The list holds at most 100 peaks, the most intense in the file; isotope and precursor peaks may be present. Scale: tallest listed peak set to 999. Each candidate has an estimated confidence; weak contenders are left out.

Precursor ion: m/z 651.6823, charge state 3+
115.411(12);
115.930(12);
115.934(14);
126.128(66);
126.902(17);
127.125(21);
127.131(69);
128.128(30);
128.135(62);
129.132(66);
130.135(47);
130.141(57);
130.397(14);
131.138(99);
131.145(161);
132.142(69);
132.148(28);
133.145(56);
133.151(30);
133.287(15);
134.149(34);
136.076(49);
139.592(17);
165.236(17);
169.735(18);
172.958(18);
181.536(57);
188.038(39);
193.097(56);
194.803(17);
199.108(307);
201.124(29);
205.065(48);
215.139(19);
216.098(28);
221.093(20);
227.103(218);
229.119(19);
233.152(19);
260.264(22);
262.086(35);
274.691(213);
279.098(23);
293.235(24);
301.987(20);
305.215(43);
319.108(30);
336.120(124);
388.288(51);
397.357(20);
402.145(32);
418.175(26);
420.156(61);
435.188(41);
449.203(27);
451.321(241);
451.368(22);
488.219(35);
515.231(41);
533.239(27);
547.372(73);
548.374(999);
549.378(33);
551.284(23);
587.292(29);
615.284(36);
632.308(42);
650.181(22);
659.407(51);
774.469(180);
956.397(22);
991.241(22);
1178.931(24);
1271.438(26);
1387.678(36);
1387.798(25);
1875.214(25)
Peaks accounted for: 126.128 -> reporter ion; 127.125 -> reporter ion; 127.131 -> reporter ion; 128.128 -> reporter ion; 128.135 -> reporter ion; 129.132 -> reporter ion; 130.135 -> reporter ion; 130.141 -> reporter ion; 131.138 -> reporter ion; 131.145 -> reporter ion; 132.142 -> reporter ion; 132.148 -> reporter ion; 133.145 -> reporter ion; 133.151 -> reporter ion; 134.149 -> reporter ion; 136.076 -> imm(Y); 193.097 -> int GY-CO; 199.108 -> int PE-CO; 201.124 -> int DL-CO; 205.065 -> b2; 215.139 -> int TL; 216.098 -> int NT; 221.093 -> int GY; 227.103 -> int PE; 229.119 -> int DL; 262.086 -> int M[Oxidation]N; 274.691 -> y2^2; 279.098 -> int YD; 305.215 -> whole tag; 319.108 -> b3; 336.120 -> int GYD; 402.145 -> b4-H2O; 420.156 -> b4; 435.188 -> int VGYD; 449.203 -> int GYDL; 451.321 -> y1; 515.231 -> b5-H2O; 533.239 -> b5; 548.374 -> y2; 549.378 -> y2+i; 615.284 -> b6-NH3; 632.308 -> b6; 659.407 -> y3-H2O; 774.469 -> y4
Best candidate: GM[Oxidation]NTLVGYDLVPEPK[TMTpro], 99%
Mods: oxidation on M2 and a TMTpro tag on K15; Precursor error: +0.1 ppm; Matched intensity: 83%; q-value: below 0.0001; Protein match: Cytochrome c oxidase subunit 5A, mitochondrial (Cox5a, P12787); Protein's organism: Mus musculus; Stretches of unproven order: G1-M2, G7-V11, P12-E13

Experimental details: Sample from Mus musculus. Sample details: strain: Ts65Dn x B6C3F1 offspring; material: cerebral cortex synaptic fraction; extract: Triton-insoluble synaptic fraction. The sample was digested using trypsin. Instrument = Orbitrap Fusion.